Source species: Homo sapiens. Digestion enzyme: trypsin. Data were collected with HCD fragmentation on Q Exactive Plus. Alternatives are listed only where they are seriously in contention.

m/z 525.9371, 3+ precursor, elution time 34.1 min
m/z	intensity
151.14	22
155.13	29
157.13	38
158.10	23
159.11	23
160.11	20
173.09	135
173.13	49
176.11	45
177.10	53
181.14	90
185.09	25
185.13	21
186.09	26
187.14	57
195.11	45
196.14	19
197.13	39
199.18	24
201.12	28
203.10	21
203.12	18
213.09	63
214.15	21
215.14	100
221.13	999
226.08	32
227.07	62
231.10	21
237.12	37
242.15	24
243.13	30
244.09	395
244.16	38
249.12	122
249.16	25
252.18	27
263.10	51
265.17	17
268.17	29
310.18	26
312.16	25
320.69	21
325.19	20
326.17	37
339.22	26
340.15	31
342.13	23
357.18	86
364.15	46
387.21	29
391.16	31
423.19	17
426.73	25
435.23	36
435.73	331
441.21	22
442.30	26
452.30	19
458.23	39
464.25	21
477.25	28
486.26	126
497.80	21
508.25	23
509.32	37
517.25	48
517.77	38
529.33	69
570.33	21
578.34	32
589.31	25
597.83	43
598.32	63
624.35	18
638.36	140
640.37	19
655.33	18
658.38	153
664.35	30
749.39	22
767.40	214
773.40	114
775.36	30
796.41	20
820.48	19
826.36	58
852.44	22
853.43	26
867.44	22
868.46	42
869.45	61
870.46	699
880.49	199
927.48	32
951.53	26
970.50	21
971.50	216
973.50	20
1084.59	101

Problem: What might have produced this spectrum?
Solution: TFDQLTPDESK(+4)ER(+6)
Reliability: high

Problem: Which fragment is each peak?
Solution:
221.13 a(2)+
870.46 y(7)+
244.09 DQ internal
435.73 y(7)++
971.50 y(8)+
658.38 y(5)+
486.26 y(8)++
249.12 b(2)+
773.40 y(6)+
1084.59 y(9)+
215.14 LT internal
181.14 y(1)+
357.18 DQL internal
529.33 y(4)+
213.09 PD internal
598.32 y(10)-NH3++
187.14 LT-CO internal
263.10 FD internal
364.15 b(3)+
597.83 y(10)-H2O++
458.23 DQLT internal
197.13 LT-H2O internal
391.16 FDQ internal
664.35 y(11)++
387.21 y(6)++
477.25 y(8)-H2O++
442.30 y(3)+
310.18 y(2)+
853.43 y(7)-NH3+
426.73 y(7)-H2O++
185.09 PD-CO internal
242.15 QL internal
342.13 PDE internal
214.15 QL-CO internal
320.69 y(5)-H2O++
640.37 y(5)-H2O+
655.33 y(11)-H2O++
265.17 y(4)++